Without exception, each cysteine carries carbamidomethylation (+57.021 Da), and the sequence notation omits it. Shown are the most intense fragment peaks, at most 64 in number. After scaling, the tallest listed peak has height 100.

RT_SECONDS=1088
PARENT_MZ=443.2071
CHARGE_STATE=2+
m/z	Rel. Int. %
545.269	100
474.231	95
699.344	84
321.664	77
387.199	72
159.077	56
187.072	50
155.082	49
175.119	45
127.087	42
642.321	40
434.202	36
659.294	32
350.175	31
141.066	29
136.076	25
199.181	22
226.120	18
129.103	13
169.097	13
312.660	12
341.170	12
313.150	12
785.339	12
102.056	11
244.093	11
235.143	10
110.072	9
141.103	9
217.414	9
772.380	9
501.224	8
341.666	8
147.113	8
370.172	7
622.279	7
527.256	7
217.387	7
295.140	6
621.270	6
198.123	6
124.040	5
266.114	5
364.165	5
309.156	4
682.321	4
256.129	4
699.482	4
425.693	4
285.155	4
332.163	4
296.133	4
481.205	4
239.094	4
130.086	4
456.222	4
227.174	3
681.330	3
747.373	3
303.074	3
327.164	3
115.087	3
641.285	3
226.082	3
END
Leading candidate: GEGPASPDR
Estimated probability: 99%
Lower-ranked matches: none close
Modifications: none | Calculated mass: 884.3988 Da | Precursor error: +0.9 ppm | Explained intensity: 76% | Cleavages seen: 6 of 8 | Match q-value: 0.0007 | From protein: Neuronal cell adhesion molecule (NRCAM, Q92823) | Protein's organism: Homo sapiens | Order taken from the database: G1-E2, P7-D8
Fragment assignments: 102.056 (immonium E), 127.087 (GP-CO internal), 141.103 (PA-CO internal), 155.082 (GP internal), 159.077 (a2), 169.097 (PA internal), 175.119 (y1), 187.072 (b2), 226.082 (b3-H2O), 226.120 (GPA internal), 244.093 (b3), 256.129 (PAS internal), 312.660 (y6-H2O²⁺), 313.150 (y6-NH3²⁺), 321.664 (y6²⁺), 341.170 (y7-H2O²⁺), 341.666 (y7-NH3²⁺), 350.175 (y7²⁺), 370.172 (y3-NH3), 387.199 (y3), 434.202 (p-H2O²⁺), 456.222 (y4-H2O), 474.231 (y4), 481.205 (b6-H2O), 527.256 (y5-H2O), 545.269 (y5), 642.321 (y6), 681.330 (y7-H2O), 682.321 (y7-NH3), 699.344 (y7)

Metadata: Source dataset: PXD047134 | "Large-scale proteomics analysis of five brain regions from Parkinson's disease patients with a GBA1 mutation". The biological material was derived from Homo sapiens. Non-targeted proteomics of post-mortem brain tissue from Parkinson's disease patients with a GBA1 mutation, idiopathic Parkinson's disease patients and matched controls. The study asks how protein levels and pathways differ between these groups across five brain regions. The sample: material: brain tissue; clinical group: idiopathic Parkinson's disease. Protease: trypsin. Instrument: Q Exactive HF (fragmentation by HCD).